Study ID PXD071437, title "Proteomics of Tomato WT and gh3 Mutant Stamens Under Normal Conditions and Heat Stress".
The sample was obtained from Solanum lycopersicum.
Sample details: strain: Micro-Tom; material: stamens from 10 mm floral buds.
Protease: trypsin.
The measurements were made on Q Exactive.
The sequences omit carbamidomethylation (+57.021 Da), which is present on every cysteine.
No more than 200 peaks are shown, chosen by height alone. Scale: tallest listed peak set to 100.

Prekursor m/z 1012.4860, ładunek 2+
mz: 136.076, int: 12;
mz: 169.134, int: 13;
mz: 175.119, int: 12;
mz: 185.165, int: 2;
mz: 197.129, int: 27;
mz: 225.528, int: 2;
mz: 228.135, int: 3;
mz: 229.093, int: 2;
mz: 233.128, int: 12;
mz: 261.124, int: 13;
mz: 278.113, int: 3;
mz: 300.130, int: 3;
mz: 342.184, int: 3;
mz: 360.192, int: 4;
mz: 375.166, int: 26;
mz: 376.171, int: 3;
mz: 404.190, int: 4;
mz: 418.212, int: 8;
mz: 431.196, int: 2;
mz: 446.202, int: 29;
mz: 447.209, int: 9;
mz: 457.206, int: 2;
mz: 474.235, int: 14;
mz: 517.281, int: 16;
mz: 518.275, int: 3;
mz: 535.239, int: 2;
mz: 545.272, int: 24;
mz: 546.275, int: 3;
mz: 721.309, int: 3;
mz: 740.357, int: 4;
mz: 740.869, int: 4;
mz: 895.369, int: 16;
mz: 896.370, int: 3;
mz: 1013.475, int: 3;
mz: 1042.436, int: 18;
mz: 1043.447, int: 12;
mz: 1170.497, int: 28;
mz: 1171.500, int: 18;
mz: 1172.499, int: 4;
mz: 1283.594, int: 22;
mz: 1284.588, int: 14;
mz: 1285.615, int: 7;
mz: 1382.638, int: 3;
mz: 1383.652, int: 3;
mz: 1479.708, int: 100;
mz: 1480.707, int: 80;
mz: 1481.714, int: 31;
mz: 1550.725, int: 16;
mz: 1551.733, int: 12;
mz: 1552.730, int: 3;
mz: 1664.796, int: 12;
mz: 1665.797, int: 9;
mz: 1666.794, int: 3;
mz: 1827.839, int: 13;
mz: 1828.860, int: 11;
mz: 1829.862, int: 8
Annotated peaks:
175.119,y1
404.190,y4
535.239,y5
721.309,y6
895.369,y8
1042.436,y9
1170.497,y10
1283.594,y11
1382.638,y12
1479.708,y13
740.357,y13^2
1550.725,y14
1664.796,y15
1827.839,y16
197.129,b2
360.192,b3
474.235,b4
545.272,b5
342.184,b3-18
457.206,b4-17
169.134,a2
517.281,a5
233.128,internal-PY-28
261.124,internal-PY
278.113,internal-YN
375.166,internal-PYN
446.202,internal-PYNA
136.076,immonium Y
376.171,internal-PYN iso1
447.209,internal-PYNA iso1
546.275,b5 iso1
896.370,y8 iso1
1043.447,y9 iso1
1171.500,y10 iso1
1172.499,y10 iso2
1284.588,y11 iso1
1383.652,y12 iso1
1480.707,y13 iso1
1481.714,y13 iso2
1551.733,y14 iso1
1552.730,y14 iso2
1665.797,y15 iso1
1666.794,y15 iso2
Putative IDs: {"VPYNAPVIQFSSWMGGDR": "99%"}
Formula: C92H134N24O26S; Error: -2.3 ppm; Intensity explained: 92%; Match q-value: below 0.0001; From protein: Phosphoenolpyruvate carboxylase (A0A3Q7IBX1); Residues: 271-288; Protein's organism: Solanum lycopersicum; Measured neutral mass: 2022.957 Da; Residues the ladder does not order: V1-P2, G15-D17